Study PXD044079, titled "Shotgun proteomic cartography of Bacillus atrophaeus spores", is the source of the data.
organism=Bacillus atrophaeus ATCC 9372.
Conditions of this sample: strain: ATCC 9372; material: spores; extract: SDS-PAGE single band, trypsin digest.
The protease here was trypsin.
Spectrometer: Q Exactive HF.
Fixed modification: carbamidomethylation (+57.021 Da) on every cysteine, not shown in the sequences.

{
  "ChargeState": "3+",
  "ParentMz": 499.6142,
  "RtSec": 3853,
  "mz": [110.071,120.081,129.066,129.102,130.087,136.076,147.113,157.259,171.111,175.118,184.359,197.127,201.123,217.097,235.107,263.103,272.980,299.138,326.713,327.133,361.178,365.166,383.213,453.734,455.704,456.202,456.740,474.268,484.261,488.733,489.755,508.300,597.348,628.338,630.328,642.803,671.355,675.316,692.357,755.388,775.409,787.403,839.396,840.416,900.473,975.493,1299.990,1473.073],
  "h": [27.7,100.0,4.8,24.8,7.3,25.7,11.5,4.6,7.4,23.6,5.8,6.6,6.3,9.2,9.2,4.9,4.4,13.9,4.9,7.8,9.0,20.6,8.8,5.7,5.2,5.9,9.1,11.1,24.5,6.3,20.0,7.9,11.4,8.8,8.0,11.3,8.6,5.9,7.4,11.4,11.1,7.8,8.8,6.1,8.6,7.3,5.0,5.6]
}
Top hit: LGEDKMILLTAHR
Posterior probability: 0.99
Cleavages seen: 6 of 12
Taxon: Bacillus atrophaeus
Precursor neutral mass: 1495.821 Da
Residues whose order the peaks leave open: L1-G2, E3-I7, A11-H12
Labelled peaks: 110.071 = immonium H, 171.111 = b2, 175.118 = y1, 383.213 = y3, 484.261 = y4, 597.348 = y5, 787.403 = b7, 900.473 = b8